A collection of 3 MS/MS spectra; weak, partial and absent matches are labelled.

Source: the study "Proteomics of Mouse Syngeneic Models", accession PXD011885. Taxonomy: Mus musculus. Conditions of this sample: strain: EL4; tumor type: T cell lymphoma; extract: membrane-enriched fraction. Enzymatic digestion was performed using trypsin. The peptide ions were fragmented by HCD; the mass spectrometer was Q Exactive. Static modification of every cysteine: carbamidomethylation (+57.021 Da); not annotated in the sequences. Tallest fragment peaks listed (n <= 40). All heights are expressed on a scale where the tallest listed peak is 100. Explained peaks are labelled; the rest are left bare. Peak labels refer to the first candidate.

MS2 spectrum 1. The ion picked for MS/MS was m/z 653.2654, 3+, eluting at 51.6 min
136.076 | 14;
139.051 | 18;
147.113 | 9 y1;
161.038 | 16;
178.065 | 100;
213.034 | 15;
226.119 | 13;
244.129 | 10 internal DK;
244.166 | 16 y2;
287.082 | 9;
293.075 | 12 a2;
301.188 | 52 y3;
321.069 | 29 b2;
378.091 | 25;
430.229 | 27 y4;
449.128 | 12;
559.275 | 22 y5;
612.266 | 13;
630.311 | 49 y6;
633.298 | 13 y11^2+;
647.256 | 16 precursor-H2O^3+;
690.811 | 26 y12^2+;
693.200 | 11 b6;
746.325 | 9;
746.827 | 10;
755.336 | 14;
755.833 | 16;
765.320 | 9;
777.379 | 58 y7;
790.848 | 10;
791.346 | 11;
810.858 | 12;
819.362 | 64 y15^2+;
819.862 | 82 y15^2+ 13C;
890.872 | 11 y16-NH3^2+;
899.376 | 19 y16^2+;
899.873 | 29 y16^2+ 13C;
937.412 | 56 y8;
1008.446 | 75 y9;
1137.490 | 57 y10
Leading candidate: CCAADDKEACFAEEGPK
Certainty: 75%
Other candidates: other - 25%
Observed mass: 1956.774 Da

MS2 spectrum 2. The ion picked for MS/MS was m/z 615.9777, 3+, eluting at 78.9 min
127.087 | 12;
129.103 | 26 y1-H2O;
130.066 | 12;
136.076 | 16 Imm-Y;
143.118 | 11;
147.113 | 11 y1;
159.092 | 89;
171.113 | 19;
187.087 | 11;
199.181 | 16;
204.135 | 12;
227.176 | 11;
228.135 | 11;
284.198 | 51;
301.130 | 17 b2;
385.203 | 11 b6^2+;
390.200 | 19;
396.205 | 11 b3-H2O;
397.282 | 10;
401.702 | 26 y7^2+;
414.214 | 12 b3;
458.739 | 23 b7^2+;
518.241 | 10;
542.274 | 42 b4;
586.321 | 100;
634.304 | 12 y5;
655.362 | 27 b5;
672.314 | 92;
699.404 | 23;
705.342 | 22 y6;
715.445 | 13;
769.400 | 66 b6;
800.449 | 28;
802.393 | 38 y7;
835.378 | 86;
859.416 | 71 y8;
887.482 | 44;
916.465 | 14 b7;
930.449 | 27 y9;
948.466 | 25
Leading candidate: HYLQLNFAGPAEQETK
Certainty: 75%
Other candidates: other - 25%
Observed mass: 1844.911 Da

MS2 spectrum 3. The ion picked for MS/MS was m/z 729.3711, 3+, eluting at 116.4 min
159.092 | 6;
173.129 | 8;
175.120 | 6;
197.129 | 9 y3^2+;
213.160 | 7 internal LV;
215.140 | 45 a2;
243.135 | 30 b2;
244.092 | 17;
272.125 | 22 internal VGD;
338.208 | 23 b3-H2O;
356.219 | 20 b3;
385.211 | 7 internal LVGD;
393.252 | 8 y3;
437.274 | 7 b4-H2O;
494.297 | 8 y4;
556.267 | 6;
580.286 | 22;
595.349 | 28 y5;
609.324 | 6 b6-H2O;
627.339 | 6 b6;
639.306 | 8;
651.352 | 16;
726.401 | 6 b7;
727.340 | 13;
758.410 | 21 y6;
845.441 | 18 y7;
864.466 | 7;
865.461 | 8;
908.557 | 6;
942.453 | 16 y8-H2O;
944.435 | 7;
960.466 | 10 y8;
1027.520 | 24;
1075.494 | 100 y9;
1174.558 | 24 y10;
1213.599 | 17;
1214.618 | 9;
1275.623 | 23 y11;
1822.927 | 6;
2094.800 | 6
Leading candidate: EILVGDVGQTVDDSYTTFVK
Certainty: 75%
Other candidates: other - 25%
Observed mass: 2185.091 Da